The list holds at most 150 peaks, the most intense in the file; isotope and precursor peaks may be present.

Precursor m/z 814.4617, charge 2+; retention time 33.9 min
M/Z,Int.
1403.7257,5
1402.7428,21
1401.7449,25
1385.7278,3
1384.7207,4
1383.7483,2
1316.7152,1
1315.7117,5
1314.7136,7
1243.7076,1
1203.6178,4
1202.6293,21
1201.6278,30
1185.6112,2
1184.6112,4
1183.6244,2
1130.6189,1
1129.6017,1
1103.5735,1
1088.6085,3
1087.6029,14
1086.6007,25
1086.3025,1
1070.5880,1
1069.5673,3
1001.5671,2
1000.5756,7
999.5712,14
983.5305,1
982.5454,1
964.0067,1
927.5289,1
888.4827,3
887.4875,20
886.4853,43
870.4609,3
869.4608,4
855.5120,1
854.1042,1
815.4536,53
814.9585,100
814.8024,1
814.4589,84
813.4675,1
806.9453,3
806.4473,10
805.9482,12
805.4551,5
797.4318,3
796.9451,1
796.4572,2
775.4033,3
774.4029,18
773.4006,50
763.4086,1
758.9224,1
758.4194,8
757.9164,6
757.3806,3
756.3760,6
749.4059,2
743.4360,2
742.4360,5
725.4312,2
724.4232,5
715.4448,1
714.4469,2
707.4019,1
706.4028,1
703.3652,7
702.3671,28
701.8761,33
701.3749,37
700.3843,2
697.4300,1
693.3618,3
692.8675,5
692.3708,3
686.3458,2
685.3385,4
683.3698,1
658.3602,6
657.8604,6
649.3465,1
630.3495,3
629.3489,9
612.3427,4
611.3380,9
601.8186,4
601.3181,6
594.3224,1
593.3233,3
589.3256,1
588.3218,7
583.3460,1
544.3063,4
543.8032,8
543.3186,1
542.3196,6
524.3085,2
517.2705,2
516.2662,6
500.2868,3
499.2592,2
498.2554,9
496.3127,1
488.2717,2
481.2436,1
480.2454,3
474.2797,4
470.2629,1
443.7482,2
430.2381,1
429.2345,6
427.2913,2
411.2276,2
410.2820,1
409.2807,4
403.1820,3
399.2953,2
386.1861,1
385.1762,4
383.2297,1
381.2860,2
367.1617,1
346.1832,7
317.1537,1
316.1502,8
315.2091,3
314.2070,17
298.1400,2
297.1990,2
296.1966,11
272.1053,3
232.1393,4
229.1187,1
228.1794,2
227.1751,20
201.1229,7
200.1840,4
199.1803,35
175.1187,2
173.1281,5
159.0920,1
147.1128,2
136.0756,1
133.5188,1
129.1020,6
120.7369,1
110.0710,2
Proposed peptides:
1) LISLDSLLANNKNGR | very strong
PTMs: none; Share of listed intensity explained: 90%; Bonds covered: 14 of 14; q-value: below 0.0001; Protein match: Verru_Chthon cassette protein A (Amuc_0172, B2ULX2); Position in protein: 282-296; Taxon: Akkermansia muciniphila; Order not fixed by the main ion series: none
Peak annotations: 814.9585: parent^2 M+1, 814.4589: parent^2, 815.4536: parent^2 M+2, 773.4006: y7, 886.4853: y8, 701.3749: y13^2, 199.1803: a2, 701.8761: y13^2 M+1, 1201.6278: y11, 702.3671: y6, 1086.6007: y10, 1401.7449: y13, 1402.7428: y13 M+1, 1202.6293: y11 M+1, 227.1751: b2, 887.4875: y8 M+1, 774.4029: y7 M+1, 314.2070: b3, 1087.6029: y10 M+1, 999.5712: y9, 805.9482: parent-NH3^2, 296.1966: b3-H2O, 806.4473: parent-NH3^2 M+1, 629.3489: b6, 611.3380: b6-H2O, 758.4194: y14^2 M+1, 543.8032: y10^2, 316.1502: internal SLD, 588.3218: y5, 346.1832: y3, 703.3652: y6 M+1, 1000.5756: y9 M+1, 201.1229: internal IS, 1314.7136: y12, 658.3602: y12^2 M+1, 601.3181: y11^2, 542.3196: b5, 756.3760: y7-NH3, 757.9164: y14^2, 657.8604: y12^2, 429.2345: internal ISLD, 724.4232: b7-H2O, 805.4551: parent-H2O^2, 1315.7117: y12 M+1, 173.1281: internal IS-CO, 742.4360: b7, 692.8675: y13-NH3^2, 474.2797: y4, 544.3063: y10^2 M+1, 869.4608: y8-NH3, 409.2807: b4-H2O, 601.8186: y11^2 M+1, 232.1393: y2, 200.1840: a2 M+1, 1184.6112: y11-NH3, 1384.7207: y13-NH3, 612.3427: b6-H2O M+1, 685.3385: y6-NH3, 403.1820: internal SLDS, 775.4033: y7 M+2, 1385.7278: y13-NH3 M+1, 630.3495: b6 M+1, 1069.5673: y10-NH3, 692.3708: y13-H2O^2, 806.9453: parent-NH3^2 M+2, 757.3806: y7-NH3 M+1, 315.2091: b3 M+1, 870.4609: y8-NH3 M+1, 500.2868: y9^2, 1088.6085: y10 M+2, 175.1187: y1, 725.4312: b7-H2O M+1, 427.2913: b4, 443.7482: y8^2, 1185.6112: y11-NH3 M+1, 1183.6244: y11-H2O, 399.2953: a4, 524.3085: b5-H2O, 298.1400: internal SLD-H2O, 228.1794: b2 M+1, 297.1990: b3-H2O M+1, 686.3458: y6-NH3 M+1, 749.4059: y14-NH3^2, 743.4360: b7 M+1, 855.5120: b8, 410.2820: b4-H2O M+1, 982.5454: y9-NH3, 589.3256: y5 M+1, 649.3465: y12-NH3^2, 317.1537: internal SLD M+1, 543.3186: b5 M+1, 758.9224: y14^2 M+2, 229.1187: internal LD, 430.2381: internal ISLD M+1, 1316.7152: y12 M+2

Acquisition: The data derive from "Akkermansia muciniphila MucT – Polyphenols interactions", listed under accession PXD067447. Origin (species): Akkermansia muciniphila ATCC BAA-835. The sample: strain: MucT (ATCC BAA-835); material: cells; medium: basal medium; treatment: vehicle control; time: 12 h. Proteolysis: trypsin. The spectra come from Orbitrap Exploris 480, and fragmentation was by HCD.